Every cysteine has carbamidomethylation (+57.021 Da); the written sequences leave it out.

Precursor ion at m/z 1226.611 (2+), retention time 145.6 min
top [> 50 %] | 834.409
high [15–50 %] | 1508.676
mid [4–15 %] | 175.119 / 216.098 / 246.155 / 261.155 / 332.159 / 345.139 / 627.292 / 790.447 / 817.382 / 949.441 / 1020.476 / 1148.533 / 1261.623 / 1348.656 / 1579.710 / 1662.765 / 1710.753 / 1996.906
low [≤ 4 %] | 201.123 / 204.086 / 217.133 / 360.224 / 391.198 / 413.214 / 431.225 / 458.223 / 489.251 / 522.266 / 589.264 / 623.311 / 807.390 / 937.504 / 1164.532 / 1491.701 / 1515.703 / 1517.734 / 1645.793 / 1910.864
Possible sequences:
#1 KFDESTVQNDITHFPFSVVNK: 90%
Mods: none | Formula: C111H166N28O35 | Explained intensity: 15% | Protein: Putative heat shock protein 70 (Hsp70) (G4V910) | Residues: 99-119 | Taxon: Schistosoma mansoni | Observed mass: 2451.207 Da | Residues whose order the peaks leave open: K1-D3, E4-V7, Q8-D10, I11-H13, P15-V18, N20-K21
Peak identities: 261.155 y2, 360.224 y3, 391.198 b3, 589.264 b5-H2O, 790.447 y7, 807.390 b7, 937.504 y8, 1164.532 b10, 1515.703 b13, 1662.765 b14

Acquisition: The sample was prepared from Schistosoma mansoni. The digestion used trypsin.